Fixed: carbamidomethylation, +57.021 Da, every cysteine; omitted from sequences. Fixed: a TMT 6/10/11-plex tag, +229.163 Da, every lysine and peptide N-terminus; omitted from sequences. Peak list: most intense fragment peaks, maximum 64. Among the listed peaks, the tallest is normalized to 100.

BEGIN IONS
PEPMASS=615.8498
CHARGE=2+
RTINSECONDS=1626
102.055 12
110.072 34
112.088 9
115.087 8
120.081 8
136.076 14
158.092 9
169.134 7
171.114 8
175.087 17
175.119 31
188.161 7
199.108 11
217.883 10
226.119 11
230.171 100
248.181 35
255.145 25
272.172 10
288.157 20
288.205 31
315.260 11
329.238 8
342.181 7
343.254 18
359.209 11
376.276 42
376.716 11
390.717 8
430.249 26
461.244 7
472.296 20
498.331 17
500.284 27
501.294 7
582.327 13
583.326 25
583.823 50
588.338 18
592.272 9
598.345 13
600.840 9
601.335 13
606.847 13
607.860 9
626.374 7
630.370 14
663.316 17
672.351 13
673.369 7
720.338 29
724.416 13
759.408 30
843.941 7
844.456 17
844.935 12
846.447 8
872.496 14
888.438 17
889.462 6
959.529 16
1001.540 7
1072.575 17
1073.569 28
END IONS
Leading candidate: LGTEEISPR (0.99)
Modifications: only the fixed ones | Molecular formula: C50[13C]4H92N13[15N]O18 | Error: +2.6 ppm | Matched intensity: 37% | Bonds covered: 6 of 8
Fragment annotation:
230.171 intact tag
175.119 y1
759.408 b5
255.145 y2-NH3
583.326 y5-H2O
472.296 y4
343.254 b1
888.438 y8
959.529 b7
630.370 b4
872.496 b6
601.335 y5
606.847 precursor-H2O²⁺
102.055 imm. E
315.260 a1
359.209 y3
272.172 y2
158.092 y1-NH3
112.088 imm. R-NH3
342.181 y3-NH3

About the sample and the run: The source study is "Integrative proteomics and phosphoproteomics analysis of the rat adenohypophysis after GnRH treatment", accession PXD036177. Taxonomy: Rattus norvegicus. The sample: material: adenohypophysis; multiplexed conditions: negative control and GnRH (gonadorelin) treated. The protease used was trypsin. Fragmentation: HCD; instrument: Q Exactive HF.